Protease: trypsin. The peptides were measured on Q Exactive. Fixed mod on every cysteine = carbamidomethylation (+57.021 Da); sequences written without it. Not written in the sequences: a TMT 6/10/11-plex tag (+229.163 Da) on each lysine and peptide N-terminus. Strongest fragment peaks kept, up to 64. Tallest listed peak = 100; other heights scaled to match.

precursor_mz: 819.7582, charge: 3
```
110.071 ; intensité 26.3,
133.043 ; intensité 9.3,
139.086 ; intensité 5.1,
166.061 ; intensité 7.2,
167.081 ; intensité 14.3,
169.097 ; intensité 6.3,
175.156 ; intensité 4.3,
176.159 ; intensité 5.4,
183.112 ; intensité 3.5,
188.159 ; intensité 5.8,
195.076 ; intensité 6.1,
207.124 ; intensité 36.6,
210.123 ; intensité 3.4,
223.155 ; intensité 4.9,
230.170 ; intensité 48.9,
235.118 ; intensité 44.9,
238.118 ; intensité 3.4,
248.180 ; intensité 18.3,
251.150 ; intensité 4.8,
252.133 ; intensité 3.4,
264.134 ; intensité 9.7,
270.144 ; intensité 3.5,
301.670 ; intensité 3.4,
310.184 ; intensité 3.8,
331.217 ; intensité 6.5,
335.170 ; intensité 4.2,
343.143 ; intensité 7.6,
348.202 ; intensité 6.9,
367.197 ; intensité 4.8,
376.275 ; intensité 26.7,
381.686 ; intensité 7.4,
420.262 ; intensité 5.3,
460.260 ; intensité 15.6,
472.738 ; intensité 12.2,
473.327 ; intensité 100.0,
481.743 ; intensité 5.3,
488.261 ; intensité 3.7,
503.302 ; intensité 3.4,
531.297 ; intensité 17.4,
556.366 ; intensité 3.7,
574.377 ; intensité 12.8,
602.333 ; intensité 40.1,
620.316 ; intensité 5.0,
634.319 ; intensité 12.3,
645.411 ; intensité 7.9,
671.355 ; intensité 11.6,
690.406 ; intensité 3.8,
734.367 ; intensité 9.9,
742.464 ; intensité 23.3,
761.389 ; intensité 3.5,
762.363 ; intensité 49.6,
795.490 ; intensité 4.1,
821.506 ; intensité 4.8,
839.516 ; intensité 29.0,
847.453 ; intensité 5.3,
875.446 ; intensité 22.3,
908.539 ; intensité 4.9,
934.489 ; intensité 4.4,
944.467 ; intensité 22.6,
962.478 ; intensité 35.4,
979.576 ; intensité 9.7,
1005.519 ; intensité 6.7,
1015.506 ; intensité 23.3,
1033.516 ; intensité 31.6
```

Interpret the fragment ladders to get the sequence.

At charge 3+, a precursor m/z of 819.7582 gives a neutral mass of 2456.253 Da.

y series | from C-terminus | start H2O + H+ (19.018):
y1 376.275: +357.257 = K(+229.16)
y2 473.327: +97.052 = P
y3 574.377: +101.050 = T
y4 645.411: +71.034 = A
y5 742.464: +97.053 = P
y6 839.516: +97.052 = P
Going from the last y ion to the whole peptide (MH+): 1617.74 = a stretch that the mass alone does not identify

b series, reading in from the N-terminus, initial value a proton (1.007):
b1 331.217: +330.210 = T with the terminal +229.16
b2 460.260: +129.043 = E
b3 531.297: +71.037 = A
b4 602.333: +71.036 = A
b5 762.363: +160.030 = C(+57.02)
b6 875.446: +113.083 = L/I
b7 962.478: +87.032 = S
b8 1033.516: +71.038 = A

b 1033.516 plus y 839.516 differs from the neutral mass plus two protons by 585.24 = a stretch that the mass alone does not identify

Together the steps give TEAACLSA{585.24}PPATPK, with each open stretch written as its mass. L is written for L/I.

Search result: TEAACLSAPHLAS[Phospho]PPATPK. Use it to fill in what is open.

585.24 Da is PHLAS[Phospho], whose residues add up to 585.231.
Whole peptide: calculated 2456.254 Da, measured 2456.253.

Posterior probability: 0.99
Assigned peaks: 473.33 (y2), 762.36 (b5), 230.17 (tag ion), 235.12 (int. PH), 602.33 (b4), 207.12 (int. PH-CO), 962.48 (b7), 1033.52 (b8), 839.52 (y6), 376.28 (y1), 110.07 (H immonium), 1015.51 (b8-H2O), 742.46 (y5), 944.47 (b7-H2O), 875.45 (b6), 531.30 (b3), 460.26 (b2), 574.38 (y3), 634.32 (b10²⁺), 734.37 (a5), 979.58 (y8-H3PO4), 133.04 (C(cam) immonium), 645.41 (y4), 348.20 (int. PHL), 1005.52 (a8), 331.22 (b1), 169.10 (int. AP), 420.26 (y6²⁺), 847.45 (a6), 223.16 (int. HL-CO), 908.54 (y7-H3PO4), 821.51 (y6-H2O), 367.20 (int. PPAT), 251.15 (int. HL), 934.49 (a7), 556.37 (y3-H2O), 270.14 (int. PAT), 252.13 (int. PAT-H2O), 503.30 (a3)